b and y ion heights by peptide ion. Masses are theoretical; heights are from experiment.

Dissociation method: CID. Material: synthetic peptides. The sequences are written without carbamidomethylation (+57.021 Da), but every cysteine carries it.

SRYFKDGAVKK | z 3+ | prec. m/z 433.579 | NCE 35
138.108[1%] <y2++> | 147.113[5%] <y1> | 223.160[1%] <y4++> | 244.140[5%] <b2> |
251.671[3%] <y5++> | 275.208[1%] <y2> | 277.640[1%] <b4++> | 309.184[4%] <y6++> |
341.687[4%] <b5++> | 373.232[1%] <y7++> | 374.276[4%] <y3> | 399.201[15%] <b6++> |
407.204[2%] <b3> | 427.711[100%] <b7++> | 445.313[2%] <y4> | 463.230[1%] <b8++> |
502.335[10%] <y5> | 512.764[8%] <b9++> | 528.298[5%] <y9++> | 554.272[9%] <b4> |
576.812[27%] <b10++> | 606.348[1%] <y10++> | 617.362[4%] <y6> | 682.367[5%] <b5> |
745.457[1%] <y7> | 797.394[1%] <b6> | 925.453[1%] <b8> | 1024.521[1%] <b9>

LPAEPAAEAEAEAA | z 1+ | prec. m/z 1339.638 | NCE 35
411.224[1%] <b4> | 490.214[1%] <y5> | 508.277[1%] <b5> | 561.251[1%] <y6> |
579.314[4%] <b6> | 650.351[10%] <b7> | 690.294[1%] <y7> | 761.331[4%] <y8> |
779.393[17%] <b8> | 832.368[2%] <y9> | 850.430[15%] <b9> | 929.421[33%] <y10> |
979.473[36%] <b10> | 1050.510[40%] <b11> | 1058.464[5%] <y11> | 1129.501[2%] <y12> |
1179.553[99%] <b12> | 1226.554[6%] <y13> | 1250.590[100%] <b13>

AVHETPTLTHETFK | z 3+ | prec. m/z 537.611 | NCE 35
171.113[3%] <b2> | 198.118[1%] <y3++> | 219.111[1%] <b4++> | 262.639[2%] <y4++> |
269.635[1%] <b5++> | 294.181[4%] <y2> | 308.172[20%] <b3> | 318.161[3%] <b6++> |
331.169[21%] <y5++> | 368.685[5%] <b7++> | 381.693[26%] <y6++> | 395.229[10%] <y3> |
425.227[4%] <b8++> | 437.214[13%] <b4> | 438.235[11%] <y7++> | 475.751[20%] <b9++> |
488.759[3%] <y8++> | 524.271[21%] <y4> | 538.262[1%] <b5> | 544.280[1%] <b10++> |
587.809[34%] <y10++> | 608.801[13%] <b11++> | 635.315[3%] <b6> | 652.330[44%] <y11++> |
659.325[14%] <b12++> | 661.330[40%] <y5> | 720.859[100%] <y12++> | 732.859[15%] <b13++> |
736.362[13%] <b7> | 762.378[41%] <y6> | 770.394[3%] <y13++> | 849.446[10%] <b8> |
875.462[10%] <y7> | 950.494[3%] <b9> | 976.510[3%] <y8> | 1073.563[5%] <y9> |
1174.610[4%] <y10> | 1303.653[1%] <y11>

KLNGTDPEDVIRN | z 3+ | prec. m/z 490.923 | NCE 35
145.085[1%] <y2++> | 207.129[6%] <b4++> | 242.186[3%] <b2> | 251.161[8%] <y4++> |
289.162[22%] <y2> | 308.674[15%] <y5++> | 315.166[2%] <b6++> | 356.229[4%] <b3> |
363.693[8%] <b7++> | 373.196[1%] <y6++> | 402.246[100%] <y3> | 413.251[19%] <b4> |
421.722[31%] <y7++> | 428.214[52%] <b8++> | 479.235[28%] <y8++> | 501.314[25%] <y4> |
514.298[10%] <b5> | 535.262[81%] <b10++> | 558.270[4%] <y10++> | 591.804[11%] <b11++> |
615.291[6%] <y11++> | 616.341[57%] <y5> | 629.325[37%] <b6> | 669.854[93%] <b12++> |
726.378[3%] <b7> | 745.384[2%] <y6> | 842.437[2%] <y7> | 855.421[14%] <b8> |
957.464[1%] <y8> | 970.448[13%] <b9> | 1058.511[1%] <y9> | 1069.516[3%] <b10>

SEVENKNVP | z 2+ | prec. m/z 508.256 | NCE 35
215.139[3%] <y2> | 217.082[3%] <b2> | 229.142[1%] <y4++> | 316.150[1%] <b3> |
329.182[1%] <y3> | 344.169[2%] <b6++> | 400.219[5%] <y7++> | 450.725[39%] <b8++> |
457.277[1%] <y4> | 464.740[3%] <y8++> | 559.236[1%] <b5> | 571.320[2%] <y5> |
687.331[1%] <b6> | 700.362[3%] <y6> | 799.431[3%] <y7> | 801.374[5%] <b7> |
900.442[100%] <b8>

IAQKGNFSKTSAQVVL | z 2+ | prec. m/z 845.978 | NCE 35
313.187[3%] <b3> | 330.239[1%] <y3> | 423.258[1%] <y8++> | 441.282[2%] <b4> |
458.297[2%] <y4> | 498.303[2%] <b5> | 529.334[1%] <y5> | 538.298[1%] <b10++> |
540.308[1%] <y10++> | 581.814[1%] <b11++> | 597.330[1%] <y11++> | 612.346[5%] <b6> |
616.366[2%] <y6> | 617.333[3%] <b12++> | 625.841[1%] <y12++> | 681.362[15%] <b13++> |
689.888[3%] <y13++> | 717.414[12%] <y7> | 730.896[40%] <b14++> | 753.917[4%] <y14++> |
759.415[11%] <b7> | 780.431[100%] <b15++> | 789.436[9%] <y15++> | 845.509[1%] <y8> |
932.541[4%] <y9> | 974.542[8%] <b9> | 1075.589[4%] <b10> | 1079.609[2%] <y10> |
1162.621[2%] <b11> | 1193.652[2%] <y11> | 1233.659[6%] <b12> | 1250.674[8%] <y12> |
1361.717[3%] <b13> | 1378.769[2%] <y13> | 1460.786[1%] <b14> | 1506.828[1%] <y14>

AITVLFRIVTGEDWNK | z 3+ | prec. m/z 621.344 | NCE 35
185.128[3%] <b2> | 224.121[1%] <y3++> | 261.156[2%] <y2> | 286.176[3%] <b3> |
346.156[1%] <y5++> | 374.667[2%] <y6++> | 385.245[6%] <b4> | 401.253[10%] <b7++> |
425.190[14%] <y7++> | 447.235[3%] <y3> | 457.795[7%] <b8++> | 474.725[5%] <y8++> |
498.329[22%] <b5> | 507.329[43%] <b9++> | 531.267[3%] <y9++> | 557.853[40%] <b10++> |
562.262[6%] <y4> | 586.364[13%] <b11++> | 609.317[15%] <y10++> | 645.397[2%] <b6> |
650.885[3%] <b12++> | 682.852[50%] <y11++> | 691.305[6%] <y5> | 708.398[3%] <b13++> |
739.394[53%] <y12++> | 748.326[34%] <y6> | 788.928[20%] <y13++> | 801.438[15%] <b14++> |
801.498[15%] <b7> | 839.452[100%] <y14++> | 849.374[56%] <y7> | 858.459[9%] <b15++> |
895.994[1%] <y15++> | 914.582[19%] <b8> | 948.442[7%] <y8> | 1013.651[6%] <b9> |
1061.526[2%] <y9> | 1114.698[1%] <b10> | 1171.720[1%] <b11> | 1300.762[1%] <b12> |
1415.789[1%] <b13>

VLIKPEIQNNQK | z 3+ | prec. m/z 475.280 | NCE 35
138.089[1%] <y2++> | 147.113[1%] <y1> | 195.111[1%] <y3++> | 213.160[100%] <b2> |
252.132[1%] <y4++> | 275.171[2%] <y2> | 276.199[1%] <b5++> | 316.162[9%] <y5++> |
326.244[7%] <b3> | 340.721[2%] <b6++> | 372.704[8%] <y6++> | 389.214[3%] <y3> |
397.263[10%] <b7++> | 454.339[2%] <b4> | 461.292[16%] <b8++> | 485.751[13%] <y8++> |
503.257[27%] <y4> | 518.313[2%] <b9++> | 549.799[73%] <y9++> | 575.335[2%] <b10++> |
631.316[24%] <y5> | 639.364[2%] <b11++> | 662.883[81%] <y11++> | 680.434[14%] <b6> |
744.400[1%] <y6> | 793.518[9%] <b7> | 873.442[1%] <y7> | 921.577[1%] <b8> |
970.495[21%] <y8> | 1035.620[1%] <b9> | 1149.663[1%] <b10>

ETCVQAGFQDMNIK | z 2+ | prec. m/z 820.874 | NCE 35
260.197[4%] <y2> | 374.240[12%] <y3> | 391.128[6%] <b3> | 448.221[3%] <y7++> |
490.197[11%] <b4> | 505.280[13%] <y4> | 512.250[1%] <y9++> | 576.279[6%] <y10++> |
618.255[11%] <b5> | 620.307[21%] <y5> | 625.814[4%] <y11++> | 689.292[28%] <b6> |
705.829[30%] <y12++> | 746.314[18%] <b7> | 748.366[42%] <y6> | 756.353[18%] <y13++> |
893.382[12%] <b8> | 895.434[23%] <y7> | 952.456[100%] <y8> | 1021.441[10%] <b9> |
1023.493[76%] <y9> | 1136.468[9%] <b10> | 1151.551[53%] <y10> | 1250.620[14%] <y11> |
1267.508[11%] <b11> | 1381.551[5%] <b12> | 1410.650[1%] <y12> | 1494.635[11%] <b13> |
1511.698[1%] <y13>

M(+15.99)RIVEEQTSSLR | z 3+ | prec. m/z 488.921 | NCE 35
175.119[3%] <y1> | 209.118[1%] <b3++> | 282.161[8%] <y5++> | 288.203[4%] <y2> |
304.144[2%] <b2> | 323.173[9%] <b5++> | 346.190[17%] <y6++> | 375.235[17%] <y3> |
387.694[21%] <b6++> | 410.712[15%] <y7++> | 417.228[12%] <b3> | 451.724[100%] <b7++> |
462.267[62%] <y4> | 475.233[9%] <y8++> | 502.247[58%] <b8++> | 516.296[10%] <b4> |
524.767[3%] <y9++> | 545.763[9%] <b9++> | 563.315[52%] <y5> | 581.309[4%] <y10++> |
589.280[12%] <b10++> | 645.339[21%] <b5> | 645.822[21%] <b11++> | 691.373[9%] <y6> |
774.381[12%] <b6> | 820.416[2%] <y7> | 902.440[5%] <b7> | 949.458[1%] <y8>

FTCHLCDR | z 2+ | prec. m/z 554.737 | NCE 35
175.119[12%] <y1> | 249.123[7%] <b2> | 282.134[2%] <y4++> | 290.146[5%] <y2> |
330.152[1%] <b5++> | 350.663[11%] <y5++> | 409.154[6%] <b3> | 410.167[2%] <b6++> |
430.679[100%] <y6++> | 450.177[47%] <y3> | 467.681[2%] <b7++> | 481.203[53%] <y7++> |
546.213[63%] <b4> | 563.261[45%] <y4> | 659.297[25%] <b5> | 700.320[66%] <y5> |
819.328[7%] <b6> | 860.350[46%] <y6> | 934.355[30%] <b7> | 961.398[3%] <y7>

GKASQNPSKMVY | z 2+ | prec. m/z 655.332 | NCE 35
182.081[1%] <y1> | 186.124[1%] <b2> | 257.161[1%] <b3> | 281.150[3%] <y2> |
342.177[1%] <b7++> | 344.193[1%] <b4> | 385.693[1%] <b8++> | 412.190[1%] <y3> |
449.741[1%] <b9++> | 472.251[3%] <b5> | 515.261[14%] <b10++> | 527.255[12%] <y9++> |
540.285[2%] <y4> | 564.795[100%] <b11++> | 586.294[9%] <b6> | 626.821[1%] <y11++> |
627.317[1%] <y5> | 683.347[3%] <b7> | 724.370[7%] <y6> | 770.379[3%] <b8> |
838.413[3%] <y7> | 898.474[10%] <b9> | 966.471[1%] <y8> | 1029.515[5%] <b10> |
1053.503[2%] <y9> | 1124.541[3%] <y10> | 1128.583[2%] <b11>

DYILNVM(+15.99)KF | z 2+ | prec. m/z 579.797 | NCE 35
166.086[4%] <y1> | 279.098[55%] <b2> | 294.181[26%] <y2> | 327.668[1%] <y5++> |
384.210[1%] <y6++> | 392.182[68%] <b3> | 440.752[50%] <y7++> | 441.217[50%] <y3> |
497.257[26%] <b8++> | 505.266[34%] <b4> | 522.283[5%] <y8++> | 540.285[18%] <y4> |
619.309[14%] <b5> | 654.328[73%] <y5> | 718.377[20%] <b6> | 767.412[100%] <y6> |
865.412[26%] <b7> | 880.496[54%] <y7> | 993.507[23%] <b8>